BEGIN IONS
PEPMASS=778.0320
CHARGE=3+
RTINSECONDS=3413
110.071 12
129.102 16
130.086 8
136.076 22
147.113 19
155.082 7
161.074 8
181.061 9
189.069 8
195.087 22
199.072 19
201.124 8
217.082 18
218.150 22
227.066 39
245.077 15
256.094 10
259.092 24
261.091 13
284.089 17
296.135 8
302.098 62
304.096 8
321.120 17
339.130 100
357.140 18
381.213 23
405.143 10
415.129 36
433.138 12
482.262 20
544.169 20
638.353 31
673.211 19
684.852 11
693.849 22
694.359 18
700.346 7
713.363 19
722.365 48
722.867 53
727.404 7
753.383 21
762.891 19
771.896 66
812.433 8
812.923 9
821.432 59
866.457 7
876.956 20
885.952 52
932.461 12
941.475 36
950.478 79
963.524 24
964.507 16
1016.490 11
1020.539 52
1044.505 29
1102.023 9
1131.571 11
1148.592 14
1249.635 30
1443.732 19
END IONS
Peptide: EDGMEEVVGHTQGPLDGSLYAK
Reliability: 0.99
Chemical formula: C99H154N26O37S
Matched intensity: 84%
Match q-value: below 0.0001
Source protein: Tensin-1 (Tns1, E9Q0S6)
Position in protein: 518-539
Neutral mass: 2331.074 Da
Ion assignments:
m/z 147.11: y1
m/z 218.15: y2
m/z 381.21: y3
m/z 638.35: y6
m/z 753.38: y7
m/z 866.46: y8
m/z 963.52: y9
m/z 482.26: y9²⁺
m/z 1020.54: y10
m/z 1148.59: y11
m/z 1249.64: y12
m/z 693.85: y13²⁺
m/z 1443.73: y14
m/z 722.37: y14²⁺
m/z 771.90: y15²⁺
m/z 821.43: y16²⁺
m/z 885.95: y17²⁺
m/z 950.48: y18²⁺
m/z 1044.51: y20²⁺
m/z 1102.02: y21²⁺
m/z 245.08: b2
m/z 302.10: b3
m/z 433.14: b4
m/z 129.10: y1-H2O
m/z 130.09: y1-NH3
m/z 201.12: y2-NH3
m/z 1131.57: y11-NH3
m/z 684.85: y13-H2O²⁺
m/z 713.36: y14-H2O²⁺
m/z 762.89: y15-H2O²⁺
m/z 812.43: y16-H2O²⁺
m/z 812.92: y16-NH3²⁺
m/z 876.96: y17-H2O²⁺
m/z 941.48: y18-H2O²⁺
m/z 227.07: b2-H2O
m/z 284.09: b3-H2O
m/z 415.13: b4-H2O
m/z 544.17: b5-H2O
m/z 673.21: b6-H2O
m/z 217.08: a2
m/z 405.14: a4
m/z 155.08: int GP
m/z 161.07: int GM-CO
m/z 189.07: int GM
m/z 195.09: int GH
m/z 259.09: int EE
m/z 261.09: int ME
m/z 296.14: int GHT
m/z 304.10: int DGM
m/z 110.07: immonium H
m/z 136.08: immonium Y
m/z 722.87: y14²⁺ M+1

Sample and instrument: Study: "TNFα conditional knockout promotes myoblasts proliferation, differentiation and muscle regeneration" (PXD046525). Organism(s): Mus musculus. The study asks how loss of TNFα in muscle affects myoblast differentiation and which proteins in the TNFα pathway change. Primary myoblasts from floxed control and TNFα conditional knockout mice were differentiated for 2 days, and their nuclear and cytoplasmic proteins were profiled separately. Conditions of this sample: material: primary myoblasts; genotype: floxed control (Tnf flox); time: 2 days differentiation; extract: nuclear protein fraction. The peptides result from digestion with trypsin. MS instrument: Orbitrap Exploris 480 | fragmentation: HCD.